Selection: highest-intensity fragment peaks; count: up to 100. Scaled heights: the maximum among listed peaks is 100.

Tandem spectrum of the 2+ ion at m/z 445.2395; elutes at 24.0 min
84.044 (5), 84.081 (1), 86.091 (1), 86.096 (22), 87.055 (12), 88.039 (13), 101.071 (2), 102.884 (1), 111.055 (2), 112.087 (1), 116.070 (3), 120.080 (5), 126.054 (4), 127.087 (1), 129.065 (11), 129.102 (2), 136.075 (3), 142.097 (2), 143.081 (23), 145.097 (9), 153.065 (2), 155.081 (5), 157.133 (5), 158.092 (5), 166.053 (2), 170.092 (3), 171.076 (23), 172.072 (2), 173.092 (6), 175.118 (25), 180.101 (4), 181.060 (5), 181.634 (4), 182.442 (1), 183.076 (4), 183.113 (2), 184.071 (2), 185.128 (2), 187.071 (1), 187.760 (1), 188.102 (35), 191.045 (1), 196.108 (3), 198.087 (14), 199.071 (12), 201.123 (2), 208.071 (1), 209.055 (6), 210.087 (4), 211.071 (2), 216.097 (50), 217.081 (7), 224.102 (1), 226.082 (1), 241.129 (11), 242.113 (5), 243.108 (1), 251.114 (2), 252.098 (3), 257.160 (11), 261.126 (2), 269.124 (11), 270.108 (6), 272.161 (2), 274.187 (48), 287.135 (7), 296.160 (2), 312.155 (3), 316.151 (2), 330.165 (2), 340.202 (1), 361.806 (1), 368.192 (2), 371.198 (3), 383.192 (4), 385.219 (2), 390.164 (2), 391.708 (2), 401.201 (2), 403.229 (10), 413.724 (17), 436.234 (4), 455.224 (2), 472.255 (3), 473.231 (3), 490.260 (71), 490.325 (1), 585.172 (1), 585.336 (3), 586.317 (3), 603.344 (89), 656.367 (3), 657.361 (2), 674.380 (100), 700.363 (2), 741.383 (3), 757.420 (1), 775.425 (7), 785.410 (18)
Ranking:
1. NTALSEVR (0.99)
Calculated mass: 888.4665 Da
Mass error: -2.3 ppm
Share of listed intensity explained: 73%
Backbone bonds with an ion: 7 of 7
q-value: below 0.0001
Precursor neutral mass: 888.464 Da
Matched peaks:
* 84.044 = immonium E-H2O
* 86.096 = immonium L/I
* 87.055 = a1
* 112.087 = immonium R-NH3
* 145.097 = internal TA-CO
* 155.081 = internal TA-H2O
* 157.133 = internal AL-CO
* 158.092 = y1-NH3
* 173.092 = internal TA
* 175.118 = y1
* 183.113 = internal LS-H2O
* 185.128 = internal AL
* 188.102 = a2
* 198.087 = b2-H2O
* 199.071 = b2-NH3
* 201.123 = internal LS
* 216.097 = b2
* 217.081 = internal SE
* 257.160 = y2-NH3
* 269.124 = b3-H2O
* 270.108 = b3-NH3
* 272.161 = internal ALS
* 274.187 = y2
* 287.135 = b3
* 312.155 = internal LSE-H2O
* 316.151 = internal SEV
* 330.165 = internal LSE
* 383.192 = b4-NH3
* 385.219 = y3-H2O
* 401.201 = internal ALSE
* 403.229 = y3
* 436.234 = prec-H2O(2+)
* 472.255 = y4-H2O
* 473.231 = y4-NH3
* 490.260 = y4
* 585.336 = y5-H2O
* 586.317 = y5-NH3
* 603.344 = y5
* 656.367 = y6-H2O
* 657.361 = y6-NH3
* 674.380 = y6
* 757.420 = y7-H2O
* 775.425 = y7

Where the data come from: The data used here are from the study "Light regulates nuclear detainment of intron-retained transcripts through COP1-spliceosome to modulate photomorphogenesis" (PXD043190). Biological source: Arabidopsis thaliana. Sample details: genotype: DCS2 overexpression (YFP tag); treatment: immunoprecipitation bait DCS2 (YFP tag). Proteins were cut into peptides with trypsin. Spectra from Orbitrap Fusion, fragmentation method HCD.